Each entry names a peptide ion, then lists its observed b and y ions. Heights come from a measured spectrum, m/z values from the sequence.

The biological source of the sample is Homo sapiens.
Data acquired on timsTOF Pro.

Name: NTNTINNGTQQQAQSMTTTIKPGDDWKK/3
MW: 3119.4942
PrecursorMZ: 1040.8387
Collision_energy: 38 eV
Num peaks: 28
216.098 41 b2
330.141 69 b3
431.188 24 b4
461.287 52 y3
487.259 57 y8²⁺
544.273 99 b5
576.314 32 y4
594.325 46 y10²⁺
644.848 64 y11²⁺
658.315 41 b6
695.372 46 y12²⁺
760.893 32 y13²⁺
772.358 59 b7
804.409 87 y14²⁺
845.415 44 y7
868.438 22 y15²⁺
930.428 60 b9
967.986 48 y17²⁺
973.510 10 y8
1058.486 15 b10
1146.568 10 y20²⁺
1175.079 10 y21²⁺
1186.545 39 b11
1232.100 38 y22²⁺
1289.122 100 y23²⁺
1330.615 26 b25²⁺
1345.664 41 y24²⁺
1396.188 47 y25²⁺

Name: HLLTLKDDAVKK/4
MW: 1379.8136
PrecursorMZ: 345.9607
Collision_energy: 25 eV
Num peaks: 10
223.160 63 y4²⁺
251.150 59 b2
275.208 70 y2
364.234 72 b3
374.276 71 y3
465.282 30 b4
468.761 100 b8²⁺
560.340 86 y5
675.367 13 y6
803.462 13 y7

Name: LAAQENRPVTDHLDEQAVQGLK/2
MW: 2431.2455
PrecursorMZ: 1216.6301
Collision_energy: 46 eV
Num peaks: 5
384.224 12 b4
445.277 72 y4
615.382 25 y6
783.411 100 b7
1195.607 52 b11

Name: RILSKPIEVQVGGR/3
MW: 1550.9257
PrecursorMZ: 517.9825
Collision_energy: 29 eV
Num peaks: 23
232.140 35 y2
289.162 29 y3
348.232 50 b6²⁺
372.704 32 y7²⁺
383.277 36 b3
388.230 31 y4
404.774 43 b7²⁺
429.246 15 y8²⁺
469.295 10 b8²⁺
470.309 33 b4
477.772 26 y9²⁺
516.289 44 y5
518.829 31 b9²⁺
582.859 28 b10²⁺
598.404 72 b5
615.357 100 y6
632.393 35 b11²⁺
698.420 20 y13²⁺
744.400 44 y7
808.540 38 b7
857.484 24 y8
937.583 18 b8
954.537 18 y9

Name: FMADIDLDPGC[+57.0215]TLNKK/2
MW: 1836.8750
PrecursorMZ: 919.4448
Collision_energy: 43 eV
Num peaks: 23
275.208 20 y2
279.116 14 b2
350.153 51 b3
389.251 27 y3
465.180 38 b4
502.335 3 y4
578.264 36 b5
603.382 21 y5
693.291 34 b6
763.413 3 y6
806.375 14 b7
820.435 20 y7
917.487 100 y8
921.402 33 b8
1018.455 3 b9
1032.514 23 y9
1075.476 8 b10
1145.598 20 y10
1260.625 30 y11
1373.709 7 y12
1449.639 7 b13
1488.736 13 y13
1559.773 6 y14